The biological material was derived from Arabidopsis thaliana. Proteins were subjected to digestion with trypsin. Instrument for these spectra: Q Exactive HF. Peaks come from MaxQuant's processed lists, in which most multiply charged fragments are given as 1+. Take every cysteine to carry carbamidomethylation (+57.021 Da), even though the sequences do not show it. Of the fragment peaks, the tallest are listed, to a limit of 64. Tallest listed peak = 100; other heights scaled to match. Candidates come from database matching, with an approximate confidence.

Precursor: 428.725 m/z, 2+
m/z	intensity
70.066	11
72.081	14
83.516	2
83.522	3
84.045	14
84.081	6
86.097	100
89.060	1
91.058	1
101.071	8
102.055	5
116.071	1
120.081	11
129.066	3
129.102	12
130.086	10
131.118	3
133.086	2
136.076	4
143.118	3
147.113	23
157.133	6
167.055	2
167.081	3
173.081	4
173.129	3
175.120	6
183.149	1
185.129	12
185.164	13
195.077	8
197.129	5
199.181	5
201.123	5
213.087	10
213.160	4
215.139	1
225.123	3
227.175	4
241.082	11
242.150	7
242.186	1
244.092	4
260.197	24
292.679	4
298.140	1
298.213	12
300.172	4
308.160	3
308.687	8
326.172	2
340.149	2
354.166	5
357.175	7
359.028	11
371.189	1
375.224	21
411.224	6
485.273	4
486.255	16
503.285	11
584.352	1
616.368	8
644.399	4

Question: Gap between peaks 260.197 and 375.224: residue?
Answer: The residue matching the gap of 115.027 is aspartate (D), residue mass 115.027.

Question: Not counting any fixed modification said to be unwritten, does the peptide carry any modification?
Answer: Yes. The peptide carries the following: cyclisation to pyroglutamate on the N-terminus.

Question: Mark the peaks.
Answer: 147.113 is y1 +K, 260.197 is y2 +L, 375.224 is y3 +D, 503.285 is y4 +Q, 616.368 is y5 +L, 308.687 is y5 2+, 241.082 is b2 +(-17.03)-QE, 354.166 is b3 +L, 129.102 is y1-H2O, 130.086 is y1-NH3, 242.186 is y2-H2O, 485.273 is y4-H2O, 486.255 is y4-NH3, 300.172 is y5-NH3 2+, 84.045 is a1, 213.087 is a2, 326.172 is a3, 242.150 is internal LQ, 244.092 is internal QD, 357.175 is internal LQD, 84.081 is imm(K-NH3), 86.097 is imm(L/I), 101.071 is imm(Q), 102.055 is imm(E)

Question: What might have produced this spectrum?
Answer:
  (-17.03)-QELQDLK, 0.98

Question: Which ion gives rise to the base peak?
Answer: That's imm(L/I) at m/z 86.097, in other words the immonium ion of leucine or isoleucine.

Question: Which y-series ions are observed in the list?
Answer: y1, y2, y3, y4 and y5.